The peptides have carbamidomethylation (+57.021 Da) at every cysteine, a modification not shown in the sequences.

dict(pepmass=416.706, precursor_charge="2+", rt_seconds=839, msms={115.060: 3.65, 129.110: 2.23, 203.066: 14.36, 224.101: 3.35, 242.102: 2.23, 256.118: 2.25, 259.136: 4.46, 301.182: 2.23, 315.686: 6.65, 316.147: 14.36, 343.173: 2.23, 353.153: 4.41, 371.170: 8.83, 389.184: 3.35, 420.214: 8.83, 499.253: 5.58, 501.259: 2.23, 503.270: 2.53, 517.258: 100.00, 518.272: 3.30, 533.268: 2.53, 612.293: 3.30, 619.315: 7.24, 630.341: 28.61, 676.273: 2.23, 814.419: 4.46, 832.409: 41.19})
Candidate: SDLPGSEK
Conf.: 0.90
PTMs: none
Chemical formula: C34H57N9O15
Theoretical neutral mass: 831.3974 Da
Bonds covered: 3 of 7
Species: Mus musculus
Precursor neutral mass: 831.397 Da
Peaks accounted for:
b2: 203.066
y5(2+): 259.136
b3: 316.147
y4: 420.214
y5-H2O: 499.253
y5: 517.258
y6: 630.341

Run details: Taxon: Mus musculus. The sample: material: kidney. Proteolysis: trypsin. Instrument for these spectra: TripleTOF 5600.